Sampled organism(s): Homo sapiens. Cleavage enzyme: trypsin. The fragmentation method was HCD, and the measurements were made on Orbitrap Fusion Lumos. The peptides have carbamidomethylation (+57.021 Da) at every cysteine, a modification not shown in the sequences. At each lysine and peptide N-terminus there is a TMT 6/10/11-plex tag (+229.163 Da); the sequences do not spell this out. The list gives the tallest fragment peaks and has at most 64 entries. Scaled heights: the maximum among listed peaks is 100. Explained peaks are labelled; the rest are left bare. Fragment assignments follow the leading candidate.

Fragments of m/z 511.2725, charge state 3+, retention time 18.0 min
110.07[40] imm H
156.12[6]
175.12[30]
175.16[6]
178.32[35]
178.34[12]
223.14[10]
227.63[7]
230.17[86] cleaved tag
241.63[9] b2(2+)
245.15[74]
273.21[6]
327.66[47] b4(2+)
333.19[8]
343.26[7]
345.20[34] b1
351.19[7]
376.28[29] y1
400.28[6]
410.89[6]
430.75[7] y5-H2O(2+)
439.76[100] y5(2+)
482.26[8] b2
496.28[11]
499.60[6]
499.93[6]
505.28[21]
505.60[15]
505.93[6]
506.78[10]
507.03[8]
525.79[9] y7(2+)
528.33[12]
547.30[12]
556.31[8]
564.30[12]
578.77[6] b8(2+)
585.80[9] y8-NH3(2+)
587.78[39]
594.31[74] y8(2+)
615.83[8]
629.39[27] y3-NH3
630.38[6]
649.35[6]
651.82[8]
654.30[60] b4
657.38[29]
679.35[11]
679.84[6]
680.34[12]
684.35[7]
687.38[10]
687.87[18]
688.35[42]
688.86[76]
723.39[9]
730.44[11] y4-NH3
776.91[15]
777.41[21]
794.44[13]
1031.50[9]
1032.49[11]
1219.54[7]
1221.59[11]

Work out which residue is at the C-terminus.
It is lysine (K).

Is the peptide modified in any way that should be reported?
No modifications to list.

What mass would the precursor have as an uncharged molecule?
1530.796 Da, found by subtracting 1.00728 from the m/z and multiplying the difference by 3.

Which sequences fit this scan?
DHGDMTNRK
Match probability: 0.98
Lower-ranked matches: none

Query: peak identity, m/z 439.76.
m/z 439.76 is due to y5(2+), that is, the last 5 residues (MTNRK), charge 2+.

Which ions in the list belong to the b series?
b1, b2, b4 and b8.